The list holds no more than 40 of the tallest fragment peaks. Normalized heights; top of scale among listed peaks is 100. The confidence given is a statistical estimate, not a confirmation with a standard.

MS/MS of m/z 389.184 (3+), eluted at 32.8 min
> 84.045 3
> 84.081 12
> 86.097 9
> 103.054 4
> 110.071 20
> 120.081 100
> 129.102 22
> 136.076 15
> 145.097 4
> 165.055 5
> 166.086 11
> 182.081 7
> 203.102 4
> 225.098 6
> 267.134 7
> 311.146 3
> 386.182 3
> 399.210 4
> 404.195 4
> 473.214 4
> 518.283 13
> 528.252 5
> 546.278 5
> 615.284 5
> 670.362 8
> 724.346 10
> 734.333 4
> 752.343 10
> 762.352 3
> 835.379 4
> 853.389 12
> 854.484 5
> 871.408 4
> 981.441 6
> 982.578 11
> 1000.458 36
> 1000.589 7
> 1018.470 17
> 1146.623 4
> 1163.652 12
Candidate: FGRGGAESHTF 99%
Mods: none
Theoretical neutral mass: 1164.5312 Da
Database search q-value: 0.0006
Species: Homo sapiens
Observed mass: 1164.530 Da
Stretches of unproven order: G2-A6, E7-S8
Interpreted peaks: 84.045 = imm. E-H2O, 110.071 = imm. H, 120.081 = imm. F, 166.086 = y1, 225.098 = internal-SH, 267.134 = y2, 386.182 = y3-H2O, 404.195 = y3, 473.214 = y4-H2O, 518.283 = a6, 546.278 = b6, 762.352 = b8, 1000.458 = b10, 1018.470 = y10

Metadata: Species listed for the study: Homo sapiens and Human immunodeficiency virus 1. Sample conditions: strain: CD4.221-C*12:02; material: B lymphoblastoid cells; treatment: HIV-1 NL4-3 PolV472A infection; genotype: virus Pol V472A mutant; time: 3 days post infection; extract: HLA class I peptides (W6/32 immunoprecipitation); fraction: odd fraction pool. Digestion enzyme: none used. The measurements were made on Q Exactive HF.